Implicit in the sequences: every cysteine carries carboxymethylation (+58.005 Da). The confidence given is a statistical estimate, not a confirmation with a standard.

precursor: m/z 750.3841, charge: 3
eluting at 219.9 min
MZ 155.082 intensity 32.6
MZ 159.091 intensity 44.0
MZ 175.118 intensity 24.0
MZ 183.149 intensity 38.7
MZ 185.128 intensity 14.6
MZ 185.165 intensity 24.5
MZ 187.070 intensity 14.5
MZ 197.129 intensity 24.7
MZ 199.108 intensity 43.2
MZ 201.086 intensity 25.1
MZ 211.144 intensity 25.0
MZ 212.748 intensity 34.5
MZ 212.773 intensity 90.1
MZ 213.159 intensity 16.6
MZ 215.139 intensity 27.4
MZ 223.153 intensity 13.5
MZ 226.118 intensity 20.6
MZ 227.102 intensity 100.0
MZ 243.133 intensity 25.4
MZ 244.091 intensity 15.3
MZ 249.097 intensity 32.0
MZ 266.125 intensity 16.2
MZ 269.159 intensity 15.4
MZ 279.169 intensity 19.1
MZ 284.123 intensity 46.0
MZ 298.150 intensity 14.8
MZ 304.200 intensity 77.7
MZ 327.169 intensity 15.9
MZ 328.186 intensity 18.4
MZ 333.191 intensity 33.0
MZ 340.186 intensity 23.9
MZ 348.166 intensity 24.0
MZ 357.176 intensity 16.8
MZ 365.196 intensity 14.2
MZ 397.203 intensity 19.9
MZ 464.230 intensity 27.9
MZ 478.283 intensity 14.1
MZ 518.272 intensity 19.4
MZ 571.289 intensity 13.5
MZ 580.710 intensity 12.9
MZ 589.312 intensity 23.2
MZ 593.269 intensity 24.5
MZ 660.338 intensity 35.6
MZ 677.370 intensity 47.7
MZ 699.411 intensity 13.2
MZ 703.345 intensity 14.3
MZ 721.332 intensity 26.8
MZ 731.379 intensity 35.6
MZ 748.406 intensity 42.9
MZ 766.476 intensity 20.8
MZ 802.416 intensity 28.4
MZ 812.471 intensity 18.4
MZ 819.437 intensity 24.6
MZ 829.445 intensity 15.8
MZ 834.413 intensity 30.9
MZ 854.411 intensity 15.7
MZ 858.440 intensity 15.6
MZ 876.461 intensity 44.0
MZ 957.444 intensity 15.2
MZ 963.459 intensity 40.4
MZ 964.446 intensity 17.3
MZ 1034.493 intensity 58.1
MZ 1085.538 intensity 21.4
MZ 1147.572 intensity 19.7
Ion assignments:
333.191,y2
464.230,y3
593.269,y4
721.332,y5
834.413,y6
963.459,y7
1034.493,y8
1147.572,y9
266.125,b2
365.196,b3
478.283,b4
677.370,b7
748.406,b8
819.437,b9
876.461,b10
249.097,b2-NH3
348.166,b3-NH3
518.272,b5-NH3
589.312,b6-NH3
660.338,b7-NH3
731.379,b8-NH3
802.416,b9-NH3
1085.538,b12-NH3
155.082,GP internal
185.128,LA internal
185.165,VL-CO internal
199.108,PE-CO internal
201.086,AE internal
213.159,VL internal
215.139,EL-CO internal
226.118,AGP internal
227.102,PE internal
243.133,EL internal
284.123,GPE internal
340.186,PEL internal
397.203,GPEL internal
159.091,imm(W)
What it could be:
#1 QHVLGAAAAGPELAELQEMWK (confident, 99%)
Theoretical neutral mass: 2248.1310 Da
Error: -0.3 ppm
Intensity explained: 65%
Cleavages seen: 15 of 20
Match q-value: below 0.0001
From protein: Spectrin beta chain (SPTBN2, A0A8I3WMR6)
Measured neutral mass: 2248.130 Da
Order not fixed by the main ion series: Q1-H2, G5-A7, P11-E12, W20-K21

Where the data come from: The study covers Callithrix jacchus and Mus musculus. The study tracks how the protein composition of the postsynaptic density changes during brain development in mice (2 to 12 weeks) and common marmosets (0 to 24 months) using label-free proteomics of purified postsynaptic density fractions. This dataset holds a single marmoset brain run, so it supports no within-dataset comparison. The proteins had been digested by trypsin. MS/MS on Q Exactive HF-X, fragmentation by HCD.